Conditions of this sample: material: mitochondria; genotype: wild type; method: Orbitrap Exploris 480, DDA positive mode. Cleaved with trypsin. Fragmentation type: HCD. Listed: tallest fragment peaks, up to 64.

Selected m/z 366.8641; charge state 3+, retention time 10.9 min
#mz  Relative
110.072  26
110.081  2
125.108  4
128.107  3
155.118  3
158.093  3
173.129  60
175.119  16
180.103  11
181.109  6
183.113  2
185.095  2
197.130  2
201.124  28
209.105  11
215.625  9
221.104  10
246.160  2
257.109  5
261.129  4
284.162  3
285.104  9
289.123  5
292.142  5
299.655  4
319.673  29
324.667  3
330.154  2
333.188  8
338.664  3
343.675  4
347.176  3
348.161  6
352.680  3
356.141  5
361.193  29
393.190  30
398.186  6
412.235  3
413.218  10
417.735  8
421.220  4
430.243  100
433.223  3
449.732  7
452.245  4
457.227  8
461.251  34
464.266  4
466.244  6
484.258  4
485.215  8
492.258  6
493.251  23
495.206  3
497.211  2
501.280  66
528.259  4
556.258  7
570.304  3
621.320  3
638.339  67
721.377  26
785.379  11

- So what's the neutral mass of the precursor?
  Applying (m/z − 1.00728) × 3 yields 1097.570 Da.

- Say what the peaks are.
  175.119 -> y1, 246.160 -> y2, 333.188 -> y3, 430.243 -> y4, 215.625 -> y4++, 501.280 -> y5, 638.339 -> y6, 319.673 -> y6++, 785.379 -> y7, 393.190 -> y7++, 449.732 -> y8++, 493.251 -> y9++, 201.124 -> b2, 299.655 -> b5++, 158.093 -> y1-NH3, 412.235 -> y4-H2O, 413.218 -> y4-NH3, 484.258 -> y5-NH3, 721.377 -> y7-CH4SO, 361.193 -> y7-CH4SO++, 417.735 -> y8-CH4SO++, 461.251 -> y9-CH4SO++, 183.113 -> b2-H2O, 173.129 -> a2, 181.109 -> int. HA-CO, 185.095 -> int. PS, 209.105 -> int. HA, 257.109 -> int. M(ox)H-CO, 261.129 -> int. IM(ox), 285.104 -> int. M(ox)H, 348.161 -> int. SIM(ox), 356.141 -> int. M(ox)HA, 398.186 -> int. IM(ox)H, 110.072 -> imm. H

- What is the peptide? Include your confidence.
  LSIM(ox)HAPSAR
Confidence: very high
Could also be: none in contention

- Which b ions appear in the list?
  b2 and b5.